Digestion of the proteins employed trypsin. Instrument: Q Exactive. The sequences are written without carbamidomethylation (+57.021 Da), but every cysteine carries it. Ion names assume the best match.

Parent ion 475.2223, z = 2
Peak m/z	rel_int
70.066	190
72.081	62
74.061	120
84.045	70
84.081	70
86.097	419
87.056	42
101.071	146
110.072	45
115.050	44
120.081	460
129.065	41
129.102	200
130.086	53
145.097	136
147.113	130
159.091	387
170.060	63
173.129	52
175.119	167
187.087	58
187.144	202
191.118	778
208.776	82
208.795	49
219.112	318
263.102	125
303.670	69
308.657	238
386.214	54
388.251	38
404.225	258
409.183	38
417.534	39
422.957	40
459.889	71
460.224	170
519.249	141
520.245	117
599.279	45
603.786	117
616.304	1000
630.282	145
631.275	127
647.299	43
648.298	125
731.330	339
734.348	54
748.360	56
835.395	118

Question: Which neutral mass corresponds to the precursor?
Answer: 948.430 Da, obtained as 2 × (m/z − 1.00728).

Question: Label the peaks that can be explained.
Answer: 70.066 is immonium P | 74.061 is immonium T | 84.045 is immonium Q-NH3 | 101.071 is immonium Q | 120.081 is immonium F | 175.119 is y1 | 191.118 is a2 | 219.112 is b2 | 263.102 is int. FD | 308.657 is y5++ | 386.214 is y3-H2O | 404.225 is y3 | 519.249 is y4 | 599.279 is y5-NH3 | 616.304 is y5 | 731.330 is y6

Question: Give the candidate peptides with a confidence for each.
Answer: AFDPDTQR (prob. 99%)

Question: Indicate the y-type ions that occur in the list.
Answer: y1, y3, y4, y5 and y6.